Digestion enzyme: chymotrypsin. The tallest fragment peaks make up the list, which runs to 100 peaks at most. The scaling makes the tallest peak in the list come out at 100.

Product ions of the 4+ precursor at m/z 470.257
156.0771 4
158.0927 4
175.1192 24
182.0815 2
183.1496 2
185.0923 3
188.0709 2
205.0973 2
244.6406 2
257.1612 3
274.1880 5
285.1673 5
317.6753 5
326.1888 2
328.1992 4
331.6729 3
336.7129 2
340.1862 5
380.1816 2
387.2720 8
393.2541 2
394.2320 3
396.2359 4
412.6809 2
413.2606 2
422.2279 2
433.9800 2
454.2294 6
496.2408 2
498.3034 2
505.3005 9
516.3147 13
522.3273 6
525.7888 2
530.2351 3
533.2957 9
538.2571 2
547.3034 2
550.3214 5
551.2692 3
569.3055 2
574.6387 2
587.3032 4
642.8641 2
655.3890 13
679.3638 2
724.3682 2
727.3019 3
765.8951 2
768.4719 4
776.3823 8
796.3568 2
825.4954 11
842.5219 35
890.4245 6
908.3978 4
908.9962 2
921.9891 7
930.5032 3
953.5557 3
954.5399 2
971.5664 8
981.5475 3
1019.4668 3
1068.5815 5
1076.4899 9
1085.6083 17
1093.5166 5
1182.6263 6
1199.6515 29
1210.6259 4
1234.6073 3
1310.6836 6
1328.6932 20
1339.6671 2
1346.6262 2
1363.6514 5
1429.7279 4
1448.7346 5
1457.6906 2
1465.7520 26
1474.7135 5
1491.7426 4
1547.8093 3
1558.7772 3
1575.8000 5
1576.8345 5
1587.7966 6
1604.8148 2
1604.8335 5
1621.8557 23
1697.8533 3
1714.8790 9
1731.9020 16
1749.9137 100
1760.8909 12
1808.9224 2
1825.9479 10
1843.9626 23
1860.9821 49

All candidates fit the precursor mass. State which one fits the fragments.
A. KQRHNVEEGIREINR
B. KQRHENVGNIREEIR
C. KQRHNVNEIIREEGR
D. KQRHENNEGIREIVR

Best fit: D

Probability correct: 99%
Fragment matches: 1749.9137 y14; 842.5219 y7; 1199.6515 y10; 1465.7520 y12; 175.1192 y1; 1621.8557 y13; 1328.6932 y11; 1085.6083 y9; 1731.9020 y14-18; 655.3890 y5-17; 516.3147 y4; 825.4954 y7-17; 1076.4899 b9-17; 533.2957 b4-17; 387.2720 y3; 776.3823 b6-17; 971.5664 y8; 1310.6836 y11-18; 522.3273 a4; 1587.7966 b13-17; 1182.6263 y10-17; 454.2294 b7^2; 890.4245 b7-17; 274.1880 y2; 1068.5815 y9-17; 1604.8335 b13; 1448.7346 y12-17; 550.3214 b4; 340.1862 b5^2; 1474.7135 b12-17; 1093.5166 b9; 1576.8345 a13; 285.1673 int QR; 158.0927 y1-17; 768.4719 y6-17; 328.1992 y5-17^2; 396.2359 b3-17; 1491.7426 b12; 257.1612 b2; 1019.4668 b8-17; 953.5557 y8-18; 331.6729 b5-17^2; 551.2692 int QRHE; 422.2279 int QRH; 413.2606 b3; 393.2541 y6^2; 498.3034 y4-18; 336.7129 y5^2; 724.3682 y12-18^2; 954.5399 y8-17; 679.3638 b5; 538.2571 b9-18^2